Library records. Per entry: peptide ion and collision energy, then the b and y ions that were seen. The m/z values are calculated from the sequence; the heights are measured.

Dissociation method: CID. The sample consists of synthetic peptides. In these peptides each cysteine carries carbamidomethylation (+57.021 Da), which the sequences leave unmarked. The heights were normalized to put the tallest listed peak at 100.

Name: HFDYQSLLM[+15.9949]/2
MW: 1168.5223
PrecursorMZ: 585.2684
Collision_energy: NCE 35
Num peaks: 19
166.0532 6 y1
279.1373 42 y2
282.1161 1 b4(2+)
285.1346 1 b2
346.1454 1 b5(2+)
392.2214 8 y3
400.1616 1 b3
446.2034 9 b7(2+)
479.2534 15 y4
502.7455 26 b8(2+)
563.2249 15 b4
607.3120 2 y5
691.2834 19 b5
770.3753 1 y6
778.3155 9 b6
885.4022 1 y7
891.3995 61 b7
1004.4836 100 b8
1032.4707 1 y8

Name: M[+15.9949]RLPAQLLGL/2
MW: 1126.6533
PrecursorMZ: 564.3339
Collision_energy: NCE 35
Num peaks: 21
189.1234 2 y2
293.1625 1 b5(2+)
302.2074 7 y3
304.1438 1 b2
357.1918 2 b6(2+)
413.7338 62 b7(2+)
415.2915 5 y4
417.2278 6 b3
470.2758 100 b8(2+)
498.7866 71 b9(2+)
514.2806 1 b4
543.3501 3 y5
585.3177 3 b5
614.3872 1 y6
711.4399 6 y7
713.3763 10 b6
824.5240 1 y8
826.4604 27 b7
939.5444 7 b8
980.6251 1 y9
996.5659 2 b9

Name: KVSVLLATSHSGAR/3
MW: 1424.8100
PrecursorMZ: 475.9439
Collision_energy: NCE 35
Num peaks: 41
152.0924 1 y3(2+)
158.1050 1 b3(2+)
175.1190 1 y1
228.1707 3 b2
246.1561 1 y2
264.1379 5 y5(2+)
264.1812 5 b5(2+)
303.1775 5 y3
307.6539 4 y6(2+)
315.2027 1 b3
320.7232 1 b6(2+)
358.1777 6 y7(2+)
390.2096 17 y4
393.6963 8 y8(2+)
406.7657 1 b8(2+)
414.2711 2 b4
450.2383 10 y9(2+)
450.2816 10 b9(2+)
506.7803 15 y10(2+)
518.8111 4 b10(2+)
527.2685 16 y5
527.3552 16 b5
556.3146 7 y11(2+)
562.3271 4 b11(2+)
590.8379 13 b12(2+)
599.8306 100 y12(2+)
614.3005 11 y6
626.3564 1 b13(2+)
640.4392 16 b6
649.3647 77 y13(2+)
711.4763 4 b7
715.3482 12 y7
786.3853 11 y8
812.5240 1 b8
899.4694 5 y9
899.5560 5 b9
1012.5534 1 y10
1036.6150 1 b10
1111.6218 1 y11
1123.6470 1 b11
1198.6538 1 y12

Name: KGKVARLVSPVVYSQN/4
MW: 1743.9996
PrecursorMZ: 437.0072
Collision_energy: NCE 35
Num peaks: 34
133.0608 11 y1
162.1129 1 b5(3+)
186.1237 1 b2
207.1472 1 b4(2+)
214.1466 1 b6(3+)
251.8413 1 b7(3+)
261.1194 2 y2
313.8748 5 b9(3+)
314.2187 5 b3
346.2257 69 b10(3+)
348.1514 6 y3
377.2583 1 b7(2+)
379.2485 100 b11(3+)
412.2713 74 b12(3+)
466.6258 43 b13(3+)
470.3085 8 b9(2+)
484.3242 1 b5
495.6364 44 b14(3+)
511.2147 51 y4
518.8349 10 b10(2+)
520.6350 1 y14(3+)
538.3226 99 b15(3+)
568.3691 99 b11(2+)
610.2831 48 y5
617.9033 56 b12(2+)
631.3486 1 y11(2+)
640.4253 1 b6
699.4350 32 b13(2+)
709.3515 1 y6
716.4014 1 y13(2+)
742.9510 3 b14(2+)
806.4043 1 y7
893.4363 1 y8
1234.7994 1 b12

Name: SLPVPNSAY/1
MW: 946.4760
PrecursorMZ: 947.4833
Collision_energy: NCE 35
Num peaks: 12
298.1761 1 b3
340.1503 1 y3
397.2445 1 b4
454.1932 1 y4
494.2973 1 b5
551.2460 100 y5
608.3402 1 b6
650.3144 1 y6
695.3723 3 b7
747.3672 100 y7
766.4094 13 b8
860.4512 1 y8

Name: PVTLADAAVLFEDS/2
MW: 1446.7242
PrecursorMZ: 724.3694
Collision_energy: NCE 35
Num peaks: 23
221.0768 3 y2
298.1761 2 b3
350.1194 7 y3
411.2602 2 b4
482.2973 5 b5
497.1878 33 y4
597.3243 12 b6
610.2719 75 y5
668.3614 87 b7
709.3403 23 y6
739.3985 27 b8
780.3774 10 y7
838.4669 100 b9
851.4146 6 y8
951.5510 57 b10
966.4415 7 y9
1037.4786 3 y10
1098.6194 27 b11
1150.5626 3 y11
1227.6620 29 b12
1251.6104 1 y12
1342.6890 1 b13
1350.6787 1 y13